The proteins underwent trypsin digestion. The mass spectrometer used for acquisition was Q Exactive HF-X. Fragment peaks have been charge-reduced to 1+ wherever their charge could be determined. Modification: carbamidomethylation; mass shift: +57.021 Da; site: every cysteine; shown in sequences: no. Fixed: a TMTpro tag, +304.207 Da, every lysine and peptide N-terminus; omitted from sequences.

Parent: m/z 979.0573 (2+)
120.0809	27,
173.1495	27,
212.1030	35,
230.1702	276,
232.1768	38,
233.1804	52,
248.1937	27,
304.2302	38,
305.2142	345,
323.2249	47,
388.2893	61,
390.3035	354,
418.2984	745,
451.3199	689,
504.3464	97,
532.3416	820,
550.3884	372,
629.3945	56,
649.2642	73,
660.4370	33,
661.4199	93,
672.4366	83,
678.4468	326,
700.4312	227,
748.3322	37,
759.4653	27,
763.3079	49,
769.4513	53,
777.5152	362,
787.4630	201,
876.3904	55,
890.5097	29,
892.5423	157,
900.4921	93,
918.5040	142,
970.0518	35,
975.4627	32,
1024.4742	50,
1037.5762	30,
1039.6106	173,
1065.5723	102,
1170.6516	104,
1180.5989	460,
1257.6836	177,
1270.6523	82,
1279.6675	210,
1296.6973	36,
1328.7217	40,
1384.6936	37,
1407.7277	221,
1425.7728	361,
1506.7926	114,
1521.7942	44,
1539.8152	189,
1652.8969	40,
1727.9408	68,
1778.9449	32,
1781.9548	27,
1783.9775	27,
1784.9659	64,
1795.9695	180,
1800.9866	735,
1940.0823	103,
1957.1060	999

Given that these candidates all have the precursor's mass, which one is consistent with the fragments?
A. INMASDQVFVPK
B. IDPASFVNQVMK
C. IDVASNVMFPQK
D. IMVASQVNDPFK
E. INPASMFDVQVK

INPASMFDVQVK, labeled E. In terms of matched b and y ions, the counts are 6 for A, 4 for B, 4 for C, 4 for D and 22 for E.

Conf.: near certain
Identified fragments: 120.0809 -> imm F | 212.1030 -> int NP | 305.2142 -> cleaved tag | 390.3035 -> a1 | 418.2984 -> b1 | 451.3199 -> y1 | 504.3464 -> a2 | 532.3416 -> b2 | 550.3884 -> y2 | 629.3945 -> b3 | 649.2642 -> int PASMFD | 660.4370 -> y3-H2O | 661.4199 -> y3-NH3 | 672.4366 -> a4 | 678.4468 -> y3 | 700.4312 -> b4 | 759.4653 -> a5 | 769.4513 -> b5-H2O | 777.5152 -> y4 | 787.4630 -> b5 | 890.5097 -> a6 | 892.5423 -> y5 | 900.4921 -> b6-H2O | 918.5040 -> b6 | 970.0518 -> prec-H2O^2+ | 1037.5762 -> a7 | 1039.6106 -> y6 | 1065.5723 -> b7 | 1170.6516 -> y7 | 1180.5989 -> b8 | 1257.6836 -> y8 | 1279.6675 -> b9 | 1328.7217 -> y9 | 1407.7277 -> b10 | 1425.7728 -> y10 | 1506.7926 -> b11 | 1521.7942 -> y11-H2O | 1539.8152 -> y11 | 1957.1060 -> prec